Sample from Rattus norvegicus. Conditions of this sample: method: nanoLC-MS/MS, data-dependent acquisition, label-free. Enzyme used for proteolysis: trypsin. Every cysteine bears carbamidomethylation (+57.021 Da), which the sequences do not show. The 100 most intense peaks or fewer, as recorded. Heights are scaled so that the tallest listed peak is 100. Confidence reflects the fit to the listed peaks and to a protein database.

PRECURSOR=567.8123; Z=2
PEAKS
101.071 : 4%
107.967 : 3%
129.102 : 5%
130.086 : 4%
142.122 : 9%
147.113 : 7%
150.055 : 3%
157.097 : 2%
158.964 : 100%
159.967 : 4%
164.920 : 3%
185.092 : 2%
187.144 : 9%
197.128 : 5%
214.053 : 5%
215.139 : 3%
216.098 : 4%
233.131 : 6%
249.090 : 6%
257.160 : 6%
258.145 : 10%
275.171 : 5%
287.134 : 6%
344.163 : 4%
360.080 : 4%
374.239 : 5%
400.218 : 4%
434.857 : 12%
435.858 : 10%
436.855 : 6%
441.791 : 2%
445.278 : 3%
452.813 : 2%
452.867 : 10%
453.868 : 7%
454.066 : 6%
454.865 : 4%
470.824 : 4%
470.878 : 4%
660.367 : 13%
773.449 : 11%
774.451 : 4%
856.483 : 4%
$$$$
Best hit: LTM[Oxidation]LSQAVQK
P(correct): 0.99
Monoisotopic mass: 1133.6114 Da | Precursor mass error: -1.2 ppm | Matched intensity: 34% | Bonds covered: 7 of 9 | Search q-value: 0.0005 | From protein: Glycosylation-dependent cell adhesion molecule 1 (Glycam1, Q04807) | Species: Rattus norvegicus | Order not fixed by the main ion series: L1-T2, S5-Q6
Assignments: imm(Q) 101.071, y1-H2O+ 129.102, y1-NH3+ 130.086, y1+ 147.113, a2+ 187.144, b2-H2O+ 197.128, b2+ 215.139, y2-H2O+ 257.160, y2-NH3+ 258.145, y2+ 275.171, int(SQA) 287.134, b3-H2O+ 344.163, y3+ 374.239, int(LSQA) 400.218, y4+ 445.278, y6+ 660.367, y7+ 773.449, y7+ isotope 774.451, y8-CH4SO+ 856.483